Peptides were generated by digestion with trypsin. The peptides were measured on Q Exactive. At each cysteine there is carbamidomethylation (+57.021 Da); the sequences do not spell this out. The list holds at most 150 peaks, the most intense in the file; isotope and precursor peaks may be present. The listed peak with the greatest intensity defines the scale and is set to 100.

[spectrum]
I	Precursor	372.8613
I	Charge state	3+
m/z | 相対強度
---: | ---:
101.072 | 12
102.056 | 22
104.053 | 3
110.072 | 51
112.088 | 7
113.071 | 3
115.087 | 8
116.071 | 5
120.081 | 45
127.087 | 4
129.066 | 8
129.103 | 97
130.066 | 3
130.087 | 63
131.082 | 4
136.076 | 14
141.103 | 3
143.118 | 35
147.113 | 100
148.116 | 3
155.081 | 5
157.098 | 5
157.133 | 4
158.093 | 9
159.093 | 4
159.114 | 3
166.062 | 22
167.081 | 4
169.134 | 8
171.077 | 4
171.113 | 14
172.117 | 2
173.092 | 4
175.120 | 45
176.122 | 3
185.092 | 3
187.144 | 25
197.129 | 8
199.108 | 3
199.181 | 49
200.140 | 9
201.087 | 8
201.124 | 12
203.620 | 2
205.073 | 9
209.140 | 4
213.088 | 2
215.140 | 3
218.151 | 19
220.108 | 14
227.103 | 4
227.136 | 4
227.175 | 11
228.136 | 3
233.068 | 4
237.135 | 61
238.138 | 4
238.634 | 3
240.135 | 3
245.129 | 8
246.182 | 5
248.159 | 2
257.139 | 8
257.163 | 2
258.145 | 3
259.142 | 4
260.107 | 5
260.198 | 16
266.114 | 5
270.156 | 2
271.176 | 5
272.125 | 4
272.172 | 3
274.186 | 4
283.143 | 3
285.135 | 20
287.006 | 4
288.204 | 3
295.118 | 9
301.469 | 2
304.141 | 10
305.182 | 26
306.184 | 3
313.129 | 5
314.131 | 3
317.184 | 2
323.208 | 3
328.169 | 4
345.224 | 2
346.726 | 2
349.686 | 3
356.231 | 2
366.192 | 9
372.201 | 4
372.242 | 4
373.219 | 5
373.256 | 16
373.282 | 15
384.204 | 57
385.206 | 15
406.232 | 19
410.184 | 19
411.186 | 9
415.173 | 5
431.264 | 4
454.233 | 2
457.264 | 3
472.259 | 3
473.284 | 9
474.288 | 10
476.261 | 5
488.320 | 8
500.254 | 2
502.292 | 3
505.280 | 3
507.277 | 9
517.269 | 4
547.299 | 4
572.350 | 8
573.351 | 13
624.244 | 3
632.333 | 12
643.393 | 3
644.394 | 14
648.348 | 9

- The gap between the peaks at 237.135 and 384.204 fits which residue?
  Observed 147.069, residue mass 147.068, matched to phenylalanine (F).

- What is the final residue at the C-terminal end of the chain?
  It is lysine (K).

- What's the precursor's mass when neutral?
  M = (m/z − 1.00728) × 3 = 1115.562 Da.

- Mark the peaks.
  147.113	y1 +K
218.151	y2 +A
305.182	y3 +S
406.232	y4 +T
203.620	y4²⁺
507.277	y5 +T
245.129	y7³⁺ +PE
237.135	b2 +VH
384.204	b3 +F
129.103	y1-H2O
130.087	y1-NH3
200.140	y2-H2O
201.124	y2-NH3
500.254	y9-H2O²⁺
366.192	b3-H2O
209.140	a2
102.056	immonium E
110.072	immonium H
120.081	immonium F
148.116	y1 M+1
238.138	b2 M+1
306.184	y3 M+1
385.206	b3 M+1

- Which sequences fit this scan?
  VHFPETTSAK
Estimated confidence: confident